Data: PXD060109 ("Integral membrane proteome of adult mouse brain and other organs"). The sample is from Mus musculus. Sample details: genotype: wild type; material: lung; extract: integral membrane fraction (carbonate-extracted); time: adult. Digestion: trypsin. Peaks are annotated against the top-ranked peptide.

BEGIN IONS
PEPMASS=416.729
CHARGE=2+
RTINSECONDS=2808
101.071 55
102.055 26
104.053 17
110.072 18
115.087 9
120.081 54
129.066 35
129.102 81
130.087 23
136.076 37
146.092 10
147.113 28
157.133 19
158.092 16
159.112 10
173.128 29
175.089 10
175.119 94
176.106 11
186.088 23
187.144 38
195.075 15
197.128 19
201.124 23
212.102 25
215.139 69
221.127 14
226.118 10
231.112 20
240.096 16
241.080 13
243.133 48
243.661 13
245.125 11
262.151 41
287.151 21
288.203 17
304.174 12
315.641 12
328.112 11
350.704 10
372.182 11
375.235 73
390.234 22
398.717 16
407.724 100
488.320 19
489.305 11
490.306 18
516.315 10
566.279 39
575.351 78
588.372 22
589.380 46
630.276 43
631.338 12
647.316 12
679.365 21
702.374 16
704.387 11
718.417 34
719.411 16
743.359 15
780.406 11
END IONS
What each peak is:
101.071	a(1)
102.055	imm E
158.092	y(1)-NH3
175.119	y(1)
240.096	b(2)-H2O
241.080	b(2)-NH3
245.125	y(2)-NH3
262.151	y(2)
328.112	b(3)-NH3
375.235	y(3)
407.724	parent-H2O(2+)
488.320	y(4)
575.351	y(5)
704.387	y(6)
Match: QESLLSR
Confidence: 99%
Modifications: none; Calculated mass: 831.4450 Da; Share of listed intensity explained: 33%; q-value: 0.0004; Protein match: Spectrin alpha chain, erythrocytic 1 (Spta1, P08032); Taxon: Mus musculus; Order not shown by the fragments: none